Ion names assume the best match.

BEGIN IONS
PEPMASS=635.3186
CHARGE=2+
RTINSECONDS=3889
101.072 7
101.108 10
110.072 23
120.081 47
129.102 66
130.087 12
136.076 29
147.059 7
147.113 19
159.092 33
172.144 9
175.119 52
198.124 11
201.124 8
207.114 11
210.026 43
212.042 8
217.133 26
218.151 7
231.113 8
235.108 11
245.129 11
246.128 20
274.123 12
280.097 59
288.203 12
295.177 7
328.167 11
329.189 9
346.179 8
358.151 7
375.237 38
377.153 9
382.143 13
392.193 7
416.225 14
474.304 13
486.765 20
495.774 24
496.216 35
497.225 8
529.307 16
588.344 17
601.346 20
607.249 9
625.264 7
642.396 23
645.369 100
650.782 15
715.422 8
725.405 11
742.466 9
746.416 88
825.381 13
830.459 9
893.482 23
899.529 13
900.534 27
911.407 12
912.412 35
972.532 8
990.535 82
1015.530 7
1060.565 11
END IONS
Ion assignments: 175.119 = y1 +R, 288.203 = y2 +I, 375.237 = y3 +S, 474.304 = y4 +V, 588.344 = y5 +N, 645.369 = y6 +G, 746.416 = y7 +T, 893.482 = y8 +F, 990.535 = y9 +P, 495.774 = y9++, 280.097 = b2 +KC[+47.9847], 377.153 = b3 +P, 625.264 = b5 +FT, 972.532 = y9-H2O, 486.765 = y9-H2O++, 607.249 = b5-H2O, 101.108 = a1, 201.124 = int. SI, 217.133 = int. PF-CO, 245.129 = int. PF, 328.167 = int. PFT-H2O, 346.179 = int. PFT, 120.081 = imm(F)
Proposed sequence: KC[+47.9847]PFTGNVSIR (0.90)
Mods: trioxidation on C2
Calculated mass: 1268.6183 Da
Precursor mass error: +3.4 ppm
Bonds covered: 9 of 10
From protein: Small ribosomal subunit protein uS17 (RPS11, P62280)
Residues: 59-69
Residues the ladder does not order: K1-C2

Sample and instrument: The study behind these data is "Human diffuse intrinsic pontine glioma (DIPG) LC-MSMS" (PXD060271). The biological source of the sample is Homo sapiens. Peptides were generated by digestion with trypsin. Fragmentation by HCD; spectra measured on Q Exactive HF.